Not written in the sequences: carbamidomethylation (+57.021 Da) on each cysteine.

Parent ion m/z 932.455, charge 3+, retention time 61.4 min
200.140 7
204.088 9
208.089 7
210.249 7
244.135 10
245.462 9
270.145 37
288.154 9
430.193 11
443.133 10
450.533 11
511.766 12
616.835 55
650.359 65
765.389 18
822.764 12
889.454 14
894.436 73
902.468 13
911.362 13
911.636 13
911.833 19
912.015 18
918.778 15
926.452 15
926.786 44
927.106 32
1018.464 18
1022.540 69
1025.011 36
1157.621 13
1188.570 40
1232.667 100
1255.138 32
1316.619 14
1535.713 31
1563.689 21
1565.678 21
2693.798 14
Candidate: STVACIDRN[Deamidated]GLQSCPIKEDSFLQR
Estimated probability: 0.90
Runners-up: none
Chemical formula: C116H191N35O41S2
Calculated monoisotopic mass: 2794.3378 Da
Bonds covered: 10 of 23
Protein's organism: Homo sapiens
Measured neutral mass: 2794.343 Da
Annotation:
y5	650.359
y6	765.389
y7	894.436
y8	1022.540
y8(2+)	511.766
y10	1232.667
y10(2+)	616.835
y15(2+)	889.454
y17(2+)	1025.011
b3	288.154
b9	1018.464
b11	1188.570
b12	1316.619
b14	1563.689
b3-H2O	270.145
parent-H2O(3+)	926.452
parent-NH3(3+)	926.786

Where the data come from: Biological source: Homo sapiens. Conditions of this sample: material: cells; genotype: EGFR Y998A; treatment: EGF; extract: EGFR immunoprecipitate; method: AP-MS, Q Exactive. The experiment used HCD for fragmentation.